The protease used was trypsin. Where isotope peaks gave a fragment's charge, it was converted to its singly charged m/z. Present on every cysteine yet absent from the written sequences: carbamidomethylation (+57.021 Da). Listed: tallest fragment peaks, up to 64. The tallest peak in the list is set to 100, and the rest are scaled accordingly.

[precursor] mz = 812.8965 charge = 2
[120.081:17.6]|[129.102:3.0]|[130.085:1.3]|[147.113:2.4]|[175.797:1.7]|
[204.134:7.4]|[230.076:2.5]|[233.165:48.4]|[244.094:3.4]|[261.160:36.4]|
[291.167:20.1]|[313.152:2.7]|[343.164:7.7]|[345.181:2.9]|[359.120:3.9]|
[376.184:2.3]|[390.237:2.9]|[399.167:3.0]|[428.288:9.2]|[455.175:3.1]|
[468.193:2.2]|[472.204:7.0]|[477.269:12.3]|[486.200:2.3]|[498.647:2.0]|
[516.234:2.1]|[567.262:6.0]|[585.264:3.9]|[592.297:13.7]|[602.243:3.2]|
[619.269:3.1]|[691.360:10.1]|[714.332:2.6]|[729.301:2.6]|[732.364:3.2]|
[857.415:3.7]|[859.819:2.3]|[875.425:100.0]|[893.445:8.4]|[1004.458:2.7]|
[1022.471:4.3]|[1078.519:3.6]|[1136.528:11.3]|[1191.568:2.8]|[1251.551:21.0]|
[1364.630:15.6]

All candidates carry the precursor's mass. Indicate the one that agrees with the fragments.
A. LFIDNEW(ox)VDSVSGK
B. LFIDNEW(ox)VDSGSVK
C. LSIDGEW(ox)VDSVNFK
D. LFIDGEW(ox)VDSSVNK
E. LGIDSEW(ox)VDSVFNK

A, peptide LFIDNEW(ox)VDSVSGK. Matching b and y ions: 14 for A, 12 for B, 1 for C, 5 for D and 3 for E.

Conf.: 0.90
Labelled peaks: 875.43 = y8-18, 233.17 = a2, 261.16 = b2, 1251.55 = y11, 291.17 = y3, 120.08 = Imm-F, 1364.63 = y12, 592.30 = y6, 477.27 = y5, 1136.53 = y10, 691.36 = y7, 893.45 = y8, 343.16 = internal-IDN, 204.13 = y2, 472.20 = internal-IDNE, 1022.47 = y9, 359.12 = internal-DNE, 244.09 = internal-NE, 732.36 = b6, 129.10 = y1-18, 390.24 = y4, 1004.46 = y9-18, 714.33 = b6-18, 230.08 = internal-DN, 147.11 = y1, 376.18 = internal-FID, 130.09 = y1-17